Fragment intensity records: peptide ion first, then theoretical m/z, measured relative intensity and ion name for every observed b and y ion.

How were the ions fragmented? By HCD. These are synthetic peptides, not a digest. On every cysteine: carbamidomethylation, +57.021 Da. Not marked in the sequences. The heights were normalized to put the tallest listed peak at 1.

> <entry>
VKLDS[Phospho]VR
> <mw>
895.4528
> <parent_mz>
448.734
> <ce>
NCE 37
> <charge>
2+
mz	Rel. Int.	label
274.1874	1.000	y2
175.1190	0.900	y1
669.2968	0.450	y5
228.1707	0.280	b2
399.1995	0.220	y6++
341.2547	0.130	b3
556.2126	0.100	y4
797.3917	0.060	y6
456.2816	0.010	b4

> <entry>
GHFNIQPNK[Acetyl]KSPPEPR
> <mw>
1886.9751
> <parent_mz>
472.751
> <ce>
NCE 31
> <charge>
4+
mz	Rel. Int.	label
596.3276	1.000	y10++
456.1990	0.830	b4
272.1717	0.650	y2
595.3198	0.520	y5
682.3519	0.480	y6
569.2831	0.440	b5
498.2671	0.310	y4
195.0876	0.240	b2
342.1561	0.190	b3
810.4468	0.190	y7
298.1635	0.110	y5++
547.8013	0.100	y9++
397.8875	0.090	y10+++
490.7798	0.080	y8++
980.5524	0.070	y8
175.1190	0.060	y1
697.3416	0.050	b6
401.2143	0.030	y3
1094.5953	0.030	y9
249.6372	0.010	y4++
647.3386	0.010	b11++
1078.5428	0.010	b9

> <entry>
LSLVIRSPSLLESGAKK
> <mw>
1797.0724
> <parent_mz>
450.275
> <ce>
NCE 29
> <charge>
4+
mz	Rel. Int.	label
742.9434	1.000	y14++
693.4092	0.750	y13++
619.3409	0.710	y6
490.2984	0.580	y5
201.1234	0.490	b2
732.4250	0.350	y7
953.5778	0.280	b9
866.5458	0.260	b8
562.3367	0.200	y16+++
533.3260	0.190	y15+++
403.2664	0.150	y4
366.7162	0.130	y7++
495.6313	0.120	y14+++
1066.6619	0.110	b10
245.6528	0.100	y5++
275.2078	0.080	y2
636.8671	0.080	y12++
477.2926	0.070	b9++
147.1128	0.060	y1
462.6086	0.060	y13+++
845.5091	0.060	y8
310.1741	0.050	y6++
433.7766	0.050	b8++
314.2074	0.040	b3
346.2449	0.040	y3
423.2582	0.040	y8++
515.3006	0.030	y10++
533.8346	0.030	b10++
413.2758	0.020	b4
932.5411	0.020	y9
682.4610	0.010	b6

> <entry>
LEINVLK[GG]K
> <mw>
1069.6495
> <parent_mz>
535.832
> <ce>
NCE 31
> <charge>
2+
mz	Rel. Int.	label
243.1339	1.000	b2
828.5302	0.880	y6
715.4461	0.760	y5
502.3347	0.470	y3
389.2507	0.320	y2
601.4032	0.310	y4
957.5728	0.230	y7
356.2180	0.120	b3
569.3293	0.100	b5
147.1128	0.090	y1
414.7687	0.090	y6++
682.4134	0.090	b6
470.2609	0.070	b4
479.2900	0.010	y7++

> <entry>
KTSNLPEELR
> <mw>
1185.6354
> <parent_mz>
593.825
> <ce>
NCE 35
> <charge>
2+
mz	Rel. Int.	label
643.3409	1.000	y5
957.5000	0.650	y8
1058.5476	0.600	y9
288.2030	0.360	y2
175.1190	0.180	y1
756.4250	0.180	y6
870.4680	0.150	y7
417.2456	0.100	y3
230.1499	0.090	b2
544.3090	0.080	b5
546.2882	0.050	y4
317.1819	0.030	b3
322.1741	0.030	y5++
899.4469	0.030	b8
431.2249	0.010	b4

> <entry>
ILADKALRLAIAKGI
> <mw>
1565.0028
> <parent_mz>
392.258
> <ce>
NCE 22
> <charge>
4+
mz	Rel. Int.	label
484.9802	1.000	y14+++
447.2855	0.650	y13+++
513.3452	0.050	y10++
227.1754	0.040	b2
423.6065	0.040	y12+++
441.2820	0.040	b8++
477.8266	0.040	y9++
634.9061	0.040	y12++
670.4246	0.040	y13++
385.2642	0.030	y11+++
478.9767	0.030	b14+++
577.3926	0.030	y11++
189.1234	0.020	y2
388.2554	0.020	y4
533.3426	0.010	b10++

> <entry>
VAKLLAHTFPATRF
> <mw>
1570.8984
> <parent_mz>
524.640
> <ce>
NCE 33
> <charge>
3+
mz	Rel. Int.	label
591.3250	1.000	y5
296.1661	0.280	y5++
701.4037	0.260	y12++
637.3562	0.250	y11++
738.3933	0.240	y6
839.4410	0.240	y7
171.1128	0.200	b2
736.9222	0.180	y13++
367.2396	0.160	b7++
417.7634	0.150	b8++
488.7536	0.130	y8++
580.8142	0.120	y10++
166.0863	0.080	y1
494.2722	0.080	y4
524.2722	0.080	y9++
976.4999	0.080	y8
412.2918	0.070	b4
423.2350	0.060	y3
596.4130	0.060	b6
322.1874	0.050	y2
1047.5370	0.050	y9
299.2078	0.030	b3
369.7003	0.030	y6++
491.2976	0.030	b9++
733.4719	0.030	b7
1160.6211	0.020	y10

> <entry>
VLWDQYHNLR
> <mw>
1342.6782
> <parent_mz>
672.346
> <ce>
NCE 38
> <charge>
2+
mz	Rel. Int.	label
945.4537	1.000	y7
830.4268	0.850	y6
539.3049	0.750	y4
1131.5330	0.710	y8
702.3682	0.590	y5
402.2459	0.460	y3
175.1190	0.370	y1
213.1598	0.230	b2
288.2030	0.200	y2
473.2305	0.150	y7++
566.2701	0.150	y8++
1244.6171	0.060	y9
351.6877	0.040	y5++
622.8122	0.040	y9++
399.2391	0.030	b3
415.7170	0.030	y6++
514.2660	0.030	b4
642.3246	0.020	b5

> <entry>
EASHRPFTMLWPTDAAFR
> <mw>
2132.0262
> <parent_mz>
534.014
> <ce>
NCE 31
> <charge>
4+
mz	Rel. Int.	label
579.2885	1.000	y5
585.7899	0.900	b10++
529.2478	0.770	b9++
464.2616	0.750	y4
680.3362	0.700	y6
777.3890	0.610	y7
389.1981	0.400	y7++
393.2245	0.360	y3
1170.5724	0.310	b10
175.1190	0.260	y1
1057.4884	0.240	b9
678.8295	0.220	b11++
463.7276	0.200	b8++
322.1874	0.180	y2
581.2791	0.130	b5
926.4479	0.040	b8
290.1479	0.030	y5++

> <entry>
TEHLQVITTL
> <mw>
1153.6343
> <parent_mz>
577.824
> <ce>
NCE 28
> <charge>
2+
mz	Rel. Int.	label
708.3675	1.000	b6
233.1496	0.760	y2
821.4516	0.750	b7
609.2991	0.390	b5
922.4993	0.300	b8
132.1019	0.280	y1
334.1973	0.190	y3
481.2405	0.170	b4
368.1565	0.120	b3
1023.5469	0.090	b9
461.7533	0.080	b8++
354.6874	0.060	b6++
411.2294	0.050	b7++
231.0975	0.030	b2
447.2813	0.030	y4
305.1532	0.020	b5++

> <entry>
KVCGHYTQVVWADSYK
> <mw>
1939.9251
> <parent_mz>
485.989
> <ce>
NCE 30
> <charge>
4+
mz	Rel. Int.	label
487.7293	1.000	b8++
769.3515	0.840	y6
537.2635	0.600	b9++
583.2722	0.440	y5
512.2351	0.260	y4
397.2082	0.210	y3
423.7000	0.130	b7++
147.1128	0.120	y1
310.1761	0.090	y2
846.3927	0.090	b7
974.4512	0.080	b8
582.2817	0.070	b5
586.7977	0.070	b10++
868.4199	0.050	y7
385.1794	0.040	y6++
745.3450	0.040	b6
373.1761	0.030	b6++
291.6445	0.010	b5++
1073.5197	0.010	b9